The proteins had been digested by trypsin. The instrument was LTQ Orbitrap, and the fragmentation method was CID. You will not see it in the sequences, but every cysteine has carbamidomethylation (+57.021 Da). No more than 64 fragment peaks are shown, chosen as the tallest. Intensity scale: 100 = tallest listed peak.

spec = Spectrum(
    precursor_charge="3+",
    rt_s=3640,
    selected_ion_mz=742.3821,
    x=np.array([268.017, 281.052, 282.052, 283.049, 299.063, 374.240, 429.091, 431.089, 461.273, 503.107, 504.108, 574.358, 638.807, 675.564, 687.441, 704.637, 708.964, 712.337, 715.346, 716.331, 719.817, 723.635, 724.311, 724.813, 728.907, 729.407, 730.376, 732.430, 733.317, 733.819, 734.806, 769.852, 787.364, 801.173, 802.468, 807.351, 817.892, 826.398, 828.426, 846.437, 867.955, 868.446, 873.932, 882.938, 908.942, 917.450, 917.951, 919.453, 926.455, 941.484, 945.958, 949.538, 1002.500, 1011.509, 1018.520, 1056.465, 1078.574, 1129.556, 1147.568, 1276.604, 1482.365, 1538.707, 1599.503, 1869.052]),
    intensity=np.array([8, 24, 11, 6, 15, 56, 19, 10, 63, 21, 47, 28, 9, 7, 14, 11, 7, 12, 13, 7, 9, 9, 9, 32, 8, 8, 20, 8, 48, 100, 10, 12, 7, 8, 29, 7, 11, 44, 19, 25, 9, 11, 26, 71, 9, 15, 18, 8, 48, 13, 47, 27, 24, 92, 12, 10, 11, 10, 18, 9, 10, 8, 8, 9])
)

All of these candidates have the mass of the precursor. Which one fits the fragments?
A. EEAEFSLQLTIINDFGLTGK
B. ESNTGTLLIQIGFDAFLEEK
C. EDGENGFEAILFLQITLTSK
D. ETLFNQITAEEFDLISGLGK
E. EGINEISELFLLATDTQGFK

Choose D, ETLFNQITAEEFDLISGLGK.

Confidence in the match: 99%
Matched peaks: 374.240 y4, 461.273 y5, 574.358 y6, 687.441 y7, 802.468 y8, 949.538 y9, 1078.574 y10, 867.955 y16 2+, 941.484 y17 2+, 846.437 b7, 1018.520 b9, 1147.568 b10, 1276.604 b11, 1538.707 b13, 715.346 b6-H2O, 716.331 b6-NH3, 828.426 b7-H2O, 1129.556 b10-H2O